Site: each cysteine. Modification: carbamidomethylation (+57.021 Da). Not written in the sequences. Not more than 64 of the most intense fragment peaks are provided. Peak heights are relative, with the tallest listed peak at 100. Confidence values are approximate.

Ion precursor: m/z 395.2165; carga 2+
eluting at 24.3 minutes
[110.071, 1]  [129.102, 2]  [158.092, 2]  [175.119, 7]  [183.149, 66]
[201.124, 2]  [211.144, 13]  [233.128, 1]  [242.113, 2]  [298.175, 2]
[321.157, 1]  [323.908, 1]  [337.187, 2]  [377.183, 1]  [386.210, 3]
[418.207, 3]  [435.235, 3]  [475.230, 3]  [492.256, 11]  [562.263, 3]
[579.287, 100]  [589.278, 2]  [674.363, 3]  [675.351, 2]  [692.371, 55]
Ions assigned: y1+ 175.119; y3+ 435.235; y4+ 492.256; y5+ 579.287; y6+ 692.371; b2+ 211.144; b3+ 298.175; y1-NH3+ 158.092; y2-NH3+ 321.157; y3-NH3+ 418.207; y4-NH3+ 475.230; y5-NH3+ 562.263; y6-H2O+ 674.363; y6-NH3+ 675.351; b4-H2O+ 337.187; a2+ 183.149; parent-H2O++ 386.210; int(LS) 201.124; int(SGP) 242.113
Putative peptide: PLSGPYR (confidence 0.99)
Modified residues: none; Molecular formula: C36H56N10O10; Precursor error: +0.5 ppm; Backbone bonds with an ion: 5 of 6; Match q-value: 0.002; Precursor neutral mass: 788.418 Da; Order not shown by the fragments: P5-Y6

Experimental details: The sample comes from Mus musculus. The study asks how exercise training changes the proteins secreted by skeletal muscle and adipose tissue in obese male mice. Explants of extensor digitorum longus and soleus muscle, visceral and subcutaneous fat from sedentary and exercise-trained obese mice were incubated in serum-free medium, and the conditioned medium was analysed by proteomics. Experimental condition: material: visceral (epididymal) adipose tissue explant secretome; treatment: exercise training; health: obese; medium: EX-CELL 325 PF CHO serum-free medium. Digestion was done with trypsin.